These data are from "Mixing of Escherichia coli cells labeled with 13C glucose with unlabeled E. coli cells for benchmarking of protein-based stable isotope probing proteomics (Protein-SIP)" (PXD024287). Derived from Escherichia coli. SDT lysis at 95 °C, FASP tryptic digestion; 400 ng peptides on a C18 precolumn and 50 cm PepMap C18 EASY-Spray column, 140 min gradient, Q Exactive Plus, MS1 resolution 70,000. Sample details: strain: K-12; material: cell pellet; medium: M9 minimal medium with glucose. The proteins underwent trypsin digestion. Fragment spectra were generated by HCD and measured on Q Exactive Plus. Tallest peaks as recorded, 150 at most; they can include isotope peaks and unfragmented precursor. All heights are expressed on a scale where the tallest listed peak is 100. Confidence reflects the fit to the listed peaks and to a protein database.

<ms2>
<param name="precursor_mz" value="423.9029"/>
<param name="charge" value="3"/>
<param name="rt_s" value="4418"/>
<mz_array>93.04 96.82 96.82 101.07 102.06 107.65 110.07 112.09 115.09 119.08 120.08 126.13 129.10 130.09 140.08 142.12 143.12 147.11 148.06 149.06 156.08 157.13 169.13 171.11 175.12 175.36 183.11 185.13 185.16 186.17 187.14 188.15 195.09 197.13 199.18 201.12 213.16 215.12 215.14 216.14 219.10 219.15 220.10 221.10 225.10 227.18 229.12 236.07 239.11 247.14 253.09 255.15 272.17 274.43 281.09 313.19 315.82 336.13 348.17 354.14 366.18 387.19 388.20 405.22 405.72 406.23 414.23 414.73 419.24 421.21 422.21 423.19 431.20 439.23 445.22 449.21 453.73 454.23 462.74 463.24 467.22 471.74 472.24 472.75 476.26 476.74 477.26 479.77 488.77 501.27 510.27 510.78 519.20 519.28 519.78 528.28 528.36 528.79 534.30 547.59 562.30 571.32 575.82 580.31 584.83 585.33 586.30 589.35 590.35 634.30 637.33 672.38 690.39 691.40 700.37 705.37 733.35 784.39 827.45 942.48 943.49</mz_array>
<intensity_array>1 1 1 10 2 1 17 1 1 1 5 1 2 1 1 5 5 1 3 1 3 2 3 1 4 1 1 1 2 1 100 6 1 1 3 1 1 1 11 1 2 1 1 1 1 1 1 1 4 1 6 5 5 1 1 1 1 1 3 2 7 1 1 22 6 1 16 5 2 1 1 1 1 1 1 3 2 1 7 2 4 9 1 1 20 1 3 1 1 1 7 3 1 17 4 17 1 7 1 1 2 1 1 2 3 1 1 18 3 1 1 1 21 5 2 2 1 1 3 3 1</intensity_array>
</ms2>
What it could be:
1. TILN[Deamidated]HTLGFPR (99%)
Formula: C58H92N16O16
Intensity explained: 82%
Bond coverage: 10 of 10
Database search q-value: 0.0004
Protein match: 5-methyltetrahydropteroyltriglutamate--homocysteine methyltransferase (metE, Q8X8L5)
Residues: 2-12
Species: Escherichia coli
Observed mass: 1268.687 Da
Fragment ions:
  110.07 imm H
  112.09 imm R-NH3
  120.08 imm F
  143.12 LG-CO internal
  171.11 LG internal
  175.12 y1
  187.14 a2
  188.15 a2 isotope
  197.13 b2-H2O
  199.18 IL-CO internal
  201.12 LN[Deamidated]-CO internal
  215.14 b2
  216.14 b2 isotope
  221.10 HT-H2O internal
  225.10 N[Deamidated]H-CO internal
  227.18 IL internal
  229.12 LN[Deamidated] internal
  239.11 HT internal
  253.09 N[Deamidated]H internal
  255.15 y2-NH3
  272.17 y2
  336.13 N[Deamidated]HT-H2O internal
  354.14 N[Deamidated]HT internal
  366.18 LN[Deamidated]H internal
  405.22 y7-H2O^2
  405.72 y7-H2O^2 isotope
  406.23 y7-H2O^2 2nd isotope
  414.23 y7^2
  414.73 y7^2 isotope
  419.24 y3
  462.74 y8-H2O^2
  463.24 y8-H2O^2 isotope
  467.22 LN[Deamidated]HT internal
  471.74 y8^2
  472.24 y8^2 isotope
  472.75 y8^2 2nd isotope
  476.26 y4
  477.26 y4 isotope
  519.28 y9-H2O^2
  519.78 y9-H2O^2 isotope
  528.28 y9^2
  528.79 y9^2 isotope
  562.30 b5-H2O
  575.82 y10-H2O^2
  580.31 b5
  584.83 y10^2
  589.35 y5
  590.35 y5 isotope
  672.38 y6-H2O
  690.39 y6
  691.40 y6 isotope
  827.45 y7
  942.48 y8
  943.49 y8 isotope